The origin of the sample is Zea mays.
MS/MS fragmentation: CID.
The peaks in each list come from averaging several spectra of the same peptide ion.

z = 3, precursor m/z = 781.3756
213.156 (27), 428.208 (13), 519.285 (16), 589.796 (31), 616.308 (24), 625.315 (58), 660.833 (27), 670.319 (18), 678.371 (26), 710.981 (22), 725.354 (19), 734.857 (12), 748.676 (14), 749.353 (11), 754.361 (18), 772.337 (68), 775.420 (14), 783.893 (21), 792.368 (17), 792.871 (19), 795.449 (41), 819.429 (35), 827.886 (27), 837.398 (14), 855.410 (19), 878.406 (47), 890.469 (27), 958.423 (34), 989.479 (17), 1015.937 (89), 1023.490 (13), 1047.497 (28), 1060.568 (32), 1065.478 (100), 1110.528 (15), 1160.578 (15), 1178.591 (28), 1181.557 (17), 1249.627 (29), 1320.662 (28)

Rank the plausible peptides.
VLVDC(+57.02)TADTSVASHYYNWLK (confident)

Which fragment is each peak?
213.156 is b2; 670.319 is b6-18; 734.857 is y12^2+; 792.368 is y13^2+; 792.871 is y13^2+ M+1; 827.886 is y14^2+; 878.406 is y15^2+; 958.423 is y16^2+; 1015.937 is y17^2+; 1023.490 is y7; 1065.478 is y18^2+; 1110.528 is y8; 1181.557 is y9

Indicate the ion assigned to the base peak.
Peak at m/z 1065.478, assigned y18^2+: the last 18 residues (VDCTADTSVASHYYNWLK), charge 2+.

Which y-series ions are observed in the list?
y7, y8, y9, y12, y13, y14, y15, y16, y17 and y18.